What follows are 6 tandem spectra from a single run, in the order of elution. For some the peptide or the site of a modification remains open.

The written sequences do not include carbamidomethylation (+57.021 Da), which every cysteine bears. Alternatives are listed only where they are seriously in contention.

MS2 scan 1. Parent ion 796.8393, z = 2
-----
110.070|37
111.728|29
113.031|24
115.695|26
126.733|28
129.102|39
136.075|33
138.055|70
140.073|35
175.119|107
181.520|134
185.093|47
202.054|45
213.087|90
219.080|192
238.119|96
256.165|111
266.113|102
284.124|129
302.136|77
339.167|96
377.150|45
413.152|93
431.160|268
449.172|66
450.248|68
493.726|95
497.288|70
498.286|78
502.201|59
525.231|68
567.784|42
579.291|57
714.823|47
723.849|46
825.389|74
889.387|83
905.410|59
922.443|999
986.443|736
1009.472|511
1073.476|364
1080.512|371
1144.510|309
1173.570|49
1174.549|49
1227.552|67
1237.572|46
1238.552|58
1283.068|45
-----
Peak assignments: y1 175.119 | y3 450.248 | y4 579.291 | y6 889.387 | y7 986.443 | y7^2+ 493.726 | y8 1073.476 | y9 1144.510 | b3 302.136 | b4 449.172 | y6-64 825.389 | y7-64 922.443 | y8-64 1009.472 | y9-64 1080.512 | y10-64 1227.552 | b2-18 213.087 | b3-18 284.124 | b4-18 431.160 | b5-18 502.201 | int(AM[+15.9949]AS) 377.150 | immonium Y 136.075
Possible sequences:
1. ETAM[+15.9949]ASPYM[+15.9949]EQFR | 99%
Explained intensity: 71%; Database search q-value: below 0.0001; Protein: Heat shock protein 75, putative (TGME49_292920, A0A125YFW3); Location: 595-607

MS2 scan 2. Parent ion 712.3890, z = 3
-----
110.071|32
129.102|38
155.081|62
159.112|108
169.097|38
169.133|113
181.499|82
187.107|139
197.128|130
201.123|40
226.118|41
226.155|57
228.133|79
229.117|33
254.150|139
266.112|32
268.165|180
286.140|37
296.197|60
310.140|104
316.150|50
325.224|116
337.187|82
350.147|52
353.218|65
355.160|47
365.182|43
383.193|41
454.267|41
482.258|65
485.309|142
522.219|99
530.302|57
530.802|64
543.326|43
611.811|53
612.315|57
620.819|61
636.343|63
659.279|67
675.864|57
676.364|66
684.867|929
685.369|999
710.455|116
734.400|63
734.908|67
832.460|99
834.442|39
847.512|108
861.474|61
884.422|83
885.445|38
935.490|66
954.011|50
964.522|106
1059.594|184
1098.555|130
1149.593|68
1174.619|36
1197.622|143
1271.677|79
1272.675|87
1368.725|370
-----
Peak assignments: y4 485.309 | y6 710.455 | y7 847.512 | y9 1059.594 | y9^2+ 530.302 | y10 1174.619 | y11 1271.677 | y11^2+ 636.343 | y12 1368.725 | y12^2+ 684.867 | y13^2+ 734.400 | y15^2+ 832.460 | b2 187.107 | y1-18 129.102 | y12-18^2+ 675.864 | b2-18 169.097 | b3-18 268.165 | a2 159.112 | int(GP) 155.081 | int(PV-28) 169.133 | int(PV) 197.128 | int(VE-28) 201.123 | int(PQ) 226.118 | int(PK) 226.155 | int(VE) 229.117 | int(GPV) 254.150 | int(VEG) 286.140 | int(PVV) 296.197 | int(PPD) 310.140 | int(SVE) 316.150 | int(PDH) 350.147 | int(GPVV) 353.218 | int(VEGP) 383.193 | int(PPDPD) 522.219 | int(PPDPDH) 659.279 | immonium H 110.071 | y9^2+ isotope 530.802 | y12-18^2+ isotope 676.364 | y12^2+ isotope 685.369 | y11 isotope 1272.675
Possible sequences:
1. VSVEGPVVPPDPDHPKPQIK | 99%
Explained intensity: 76%; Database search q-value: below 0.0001; Protein: GOLD domain-containing protein (TGME49_237250, S8EZI3); Location: 92-111
Likely also present: VQVYTYQPATVR/2 at m/z 712.88, with b2 228.133 | y5 543.326 | y7 834.442 | y8 935.490 | y9 1098.555 | y10 1197.622

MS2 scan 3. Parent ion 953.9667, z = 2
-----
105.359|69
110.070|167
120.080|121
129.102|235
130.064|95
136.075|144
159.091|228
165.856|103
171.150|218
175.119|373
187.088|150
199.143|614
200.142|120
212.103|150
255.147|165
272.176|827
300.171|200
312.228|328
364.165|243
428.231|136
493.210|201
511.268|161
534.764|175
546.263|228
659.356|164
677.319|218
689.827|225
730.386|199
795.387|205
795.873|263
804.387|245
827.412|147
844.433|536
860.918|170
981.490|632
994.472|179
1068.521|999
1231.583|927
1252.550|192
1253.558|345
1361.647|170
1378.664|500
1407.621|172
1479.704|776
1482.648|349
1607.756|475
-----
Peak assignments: y1 175.119 | y4 546.263 | y5 659.356 | y6 730.386 | y7 844.433 | y8 981.490 | y9 1068.521 | y9^2+ 534.764 | y10 1231.583 | y11 1378.664 | y11^2+ 689.827 | y12 1479.704 | y13 1607.756 | y13^2+ 804.387 | y14^2+ 860.918 | b2 300.171 | b3 428.231 | b11 1361.647 | y7-17 827.412 | y13-18^2+ 795.387 | y13-17^2+ 795.873 | b4-18 511.268 | a2 272.176 | immonium H 110.070 | immonium F 120.080 | immonium Y 136.075 | immonium W 159.091
Possible sequences:
1. WIQTFYSHNALQQDR | 99%
Explained intensity: 69%; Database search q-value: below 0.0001; Protein: Transmembrane protein (TGME49_290700, S8EX63); Location: 190-204

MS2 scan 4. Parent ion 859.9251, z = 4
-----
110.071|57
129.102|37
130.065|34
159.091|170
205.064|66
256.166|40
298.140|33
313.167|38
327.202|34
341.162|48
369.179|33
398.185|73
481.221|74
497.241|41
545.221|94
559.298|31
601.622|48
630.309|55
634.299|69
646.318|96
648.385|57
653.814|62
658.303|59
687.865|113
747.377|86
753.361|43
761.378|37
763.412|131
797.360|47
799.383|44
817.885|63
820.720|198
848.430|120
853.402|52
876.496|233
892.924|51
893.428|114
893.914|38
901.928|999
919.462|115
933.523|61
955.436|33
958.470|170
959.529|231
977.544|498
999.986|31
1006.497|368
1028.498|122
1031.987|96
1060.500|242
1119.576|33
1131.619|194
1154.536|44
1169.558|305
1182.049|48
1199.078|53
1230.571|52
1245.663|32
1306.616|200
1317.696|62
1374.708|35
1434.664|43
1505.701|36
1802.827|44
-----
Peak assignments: y4 559.298 | y6 747.377 | y7 848.430 | y8 919.462 | y9 1006.497 | y10 1169.558 | y11 1306.616 | y11^2+ 653.814 | y12 1434.664 | y13 1505.701 | y13^2+ 753.361 | y14^2+ 817.885 | y15^2+ 853.402 | y16^2+ 901.928 | y16^3+ 601.622 | y17^2+ 958.470 | y18^2+ 1031.987 | y19^2+ 1060.500 | y21^2+ 1182.049 | y22^2+ 1230.571 | y22^3+ 820.720 | b3 256.166 | b4 327.202 | b7 648.385 | b8 763.412 | b9 876.496 | b10 977.544 | b12 1131.619 | b13 1317.696 | b14 1374.708 | b14^2+ 687.865 | b15^2+ 761.378 | y16-18^2+ 892.924 | y18-64^2+ 999.986 | y19-64^2+ 1028.498 | b10-18 959.529 | a2 129.102 | int(GM[+15.9949]) 205.064 | int(PAE) 298.140 | int(PGW) 341.162 | int(PAEA) 369.179 | int(PGWG) 398.185 | int(PAEAQ) 497.241 | int(PGWGM[+15.9949]) 545.221 | int(PAEAQH) 634.299 | int(PGWGM[+15.9949]L) 658.303 | immonium H 110.071 | immonium W 159.091
Possible sequences:
1. GVVALAHDITPGWGM[+15.9949]LPAEAQHYSATTSQQQR | 99%
Explained intensity: 88%; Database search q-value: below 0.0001; Protein: Uncharacterized protein (TGME49_225690, S8G5U5); Location: 360-391

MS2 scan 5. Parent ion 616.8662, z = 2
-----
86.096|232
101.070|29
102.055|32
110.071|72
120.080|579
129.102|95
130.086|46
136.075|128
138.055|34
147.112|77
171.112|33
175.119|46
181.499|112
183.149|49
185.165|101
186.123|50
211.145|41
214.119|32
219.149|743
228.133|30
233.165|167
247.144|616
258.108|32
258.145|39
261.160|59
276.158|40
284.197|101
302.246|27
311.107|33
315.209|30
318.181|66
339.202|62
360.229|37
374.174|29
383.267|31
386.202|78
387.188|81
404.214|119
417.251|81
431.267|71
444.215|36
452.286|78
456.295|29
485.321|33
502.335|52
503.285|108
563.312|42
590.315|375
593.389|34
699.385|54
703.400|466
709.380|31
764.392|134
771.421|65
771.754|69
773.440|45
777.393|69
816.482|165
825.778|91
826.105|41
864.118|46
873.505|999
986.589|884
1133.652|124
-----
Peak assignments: y1 147.112 | y2 276.158 | y3 404.214 | y4 503.285 | y5 590.315 | y6 703.400 | y7 816.482 | y8 873.505 | y9 986.589 | y10 1133.652 | b2 247.144 | b3 360.229 | b4 417.251 | y1-18 129.102 | y1-17 130.086 | y2-18 258.145 | y3-18 386.202 | y3-17 387.188 | a2 219.149 | int(LG) 171.112 | int(VQ) 228.133 | int(FL-28) 233.165 | int(QE) 258.108 | int(FL) 261.160 | int(LGL) 284.197 | int(FLG) 318.181 | int(FLGL) 431.267 | immonium L/I 86.096 | immonium Q 101.070 | immonium E 102.055 | immonium F 120.080
Possible sequences:
1. VFLGLLSVQEK | 99%
Explained intensity: 78%; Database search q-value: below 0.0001; Protein: Transmembrane protein (TGME49_203400, S8F2W0); Location: 477-487

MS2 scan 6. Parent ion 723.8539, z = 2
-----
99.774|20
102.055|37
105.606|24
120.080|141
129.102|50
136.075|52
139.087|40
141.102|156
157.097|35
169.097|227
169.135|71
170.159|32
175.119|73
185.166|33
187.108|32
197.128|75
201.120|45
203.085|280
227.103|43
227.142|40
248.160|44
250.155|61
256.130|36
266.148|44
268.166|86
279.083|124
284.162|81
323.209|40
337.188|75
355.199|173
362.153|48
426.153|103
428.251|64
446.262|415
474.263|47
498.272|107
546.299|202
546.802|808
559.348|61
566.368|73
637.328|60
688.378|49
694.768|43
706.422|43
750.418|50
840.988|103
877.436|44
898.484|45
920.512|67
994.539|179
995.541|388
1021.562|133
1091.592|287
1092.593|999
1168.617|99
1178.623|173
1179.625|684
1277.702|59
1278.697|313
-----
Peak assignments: y2 248.160 | y4 446.262 | y5 559.348 | y6 706.422 | y8 920.512 | y9 1021.562 | y10 1168.617 | b2 279.083 | b3 426.153 | y1-18 129.102 | y4-18 428.251 | b3-64 362.153 | immonium F 120.080
Possible sequences:
1. M[+15.9949]MFTDVFIPTTK | 60%
2. MM[+15.9949]FTDVFIPTTK | 40%
The site of the modification is ambiguous.
Protein: Uncharacterized protein (TGME49_282180, A0A125YV77); Location: 299-310
Likely also present: APVSPPFLYGLER/2 at m/z 723.39, with b2 169.097 | y1 175.119 | b3 268.166 | b4 355.199 | y6 750.418 | y8 994.539 | y9 1091.592 | y10 1178.623 | y11 1277.702

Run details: The sample under study is from Toxoplasma gondii ME49. Conditions of this sample: strain: ME49; extract: in-gel tryptic digest. Digestion was done with trypsin. What were the spectra measured on? Orbitrap Eclipse.